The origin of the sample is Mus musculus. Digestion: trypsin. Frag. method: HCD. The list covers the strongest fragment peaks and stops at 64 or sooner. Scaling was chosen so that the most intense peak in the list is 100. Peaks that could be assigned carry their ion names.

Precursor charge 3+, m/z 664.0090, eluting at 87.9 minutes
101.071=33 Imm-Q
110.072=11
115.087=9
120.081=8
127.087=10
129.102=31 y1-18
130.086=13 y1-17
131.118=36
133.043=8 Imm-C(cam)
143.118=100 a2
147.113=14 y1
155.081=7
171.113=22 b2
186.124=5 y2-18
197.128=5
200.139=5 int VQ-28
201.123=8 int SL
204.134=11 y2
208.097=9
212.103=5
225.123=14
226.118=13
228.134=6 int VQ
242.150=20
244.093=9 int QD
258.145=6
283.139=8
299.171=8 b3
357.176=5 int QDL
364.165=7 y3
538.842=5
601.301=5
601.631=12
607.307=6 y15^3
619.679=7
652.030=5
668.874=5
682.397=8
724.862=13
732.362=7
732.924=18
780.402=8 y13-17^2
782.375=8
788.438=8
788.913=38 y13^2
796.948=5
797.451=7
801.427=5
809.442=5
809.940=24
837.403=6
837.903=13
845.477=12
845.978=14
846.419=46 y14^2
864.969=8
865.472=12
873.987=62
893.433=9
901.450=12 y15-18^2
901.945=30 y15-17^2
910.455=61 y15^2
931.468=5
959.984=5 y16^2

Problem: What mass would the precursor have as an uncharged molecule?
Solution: The neutral mass is 1989.005 Da, from (m/z − 1.00728) × 3.

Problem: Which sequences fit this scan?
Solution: AVQDLC(+57.02)GWRIRSLAC(+57.02)GK
Probability correct: 0.99